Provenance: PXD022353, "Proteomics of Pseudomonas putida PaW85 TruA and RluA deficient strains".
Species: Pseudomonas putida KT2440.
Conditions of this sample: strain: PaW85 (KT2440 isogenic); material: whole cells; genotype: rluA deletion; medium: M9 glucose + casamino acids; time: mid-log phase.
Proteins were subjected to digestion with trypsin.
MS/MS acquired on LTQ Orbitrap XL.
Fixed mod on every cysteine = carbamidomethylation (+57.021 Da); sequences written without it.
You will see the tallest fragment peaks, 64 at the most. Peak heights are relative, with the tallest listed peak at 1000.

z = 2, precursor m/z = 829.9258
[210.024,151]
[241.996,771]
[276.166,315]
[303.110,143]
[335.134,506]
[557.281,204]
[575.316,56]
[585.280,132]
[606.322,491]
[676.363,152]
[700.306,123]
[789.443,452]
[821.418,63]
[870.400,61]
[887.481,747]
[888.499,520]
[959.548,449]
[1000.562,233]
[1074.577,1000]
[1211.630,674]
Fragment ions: 276.166 = y2 +TR, 575.316 = y5 +GIE, 676.363 = y6 +T, 789.443 = y7 +L, 888.499 = y8 +V, 959.548 = y9 +A, 1074.577 = y10 +D, 1211.630 = y11 +H, 606.322 = y11++, 335.134 = b3 +GYN, 585.280 = b5 +LH, 700.306 = b6 +D, 870.400 = b8 +AV, 557.281 = a5, 821.418 = parent-NH3++
Likeliest peptide: GYNLHDAVLTGIETR 50%; alternatively GYNLHDAVLTGLETR 50%
These differ only by I and L, which have the same mass.
Observed mass: 1657.837 Da